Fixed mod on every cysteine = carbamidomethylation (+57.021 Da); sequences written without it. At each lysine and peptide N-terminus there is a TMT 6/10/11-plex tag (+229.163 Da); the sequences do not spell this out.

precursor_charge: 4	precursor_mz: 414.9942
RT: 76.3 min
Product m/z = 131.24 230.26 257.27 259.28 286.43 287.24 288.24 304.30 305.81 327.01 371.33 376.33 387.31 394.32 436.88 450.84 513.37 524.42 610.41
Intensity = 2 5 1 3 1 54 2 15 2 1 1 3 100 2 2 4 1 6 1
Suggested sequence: RDTANLFPHK
ID confidence: 0.90
Molecular formula: C69[13C]8H123N19[15N]2O19 | Calculated monoisotopic mass: 1655.9513 Da | Intensity explained: 7% | Backbone bonds with an ion: 3 of 9 | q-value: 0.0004 | Protein's organism: Mus musculus | Precursor neutral mass: 1655.948 Da | Order not fixed by the main ion series: R1-L6, P8-H9
Annotation:
376.33 y1
305.81 y3^2
450.84 b6^2
524.42 b7^2

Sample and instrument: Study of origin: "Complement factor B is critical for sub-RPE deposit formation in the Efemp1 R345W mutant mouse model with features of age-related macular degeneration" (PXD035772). Organism of origin: Mus musculus. Protein digestion was performed with trypsin. The fragmentation method was CID, and the measurements were made on Orbitrap Fusion Lumos. Fragments were measured at unit resolution, so match them within 0.5 m/z.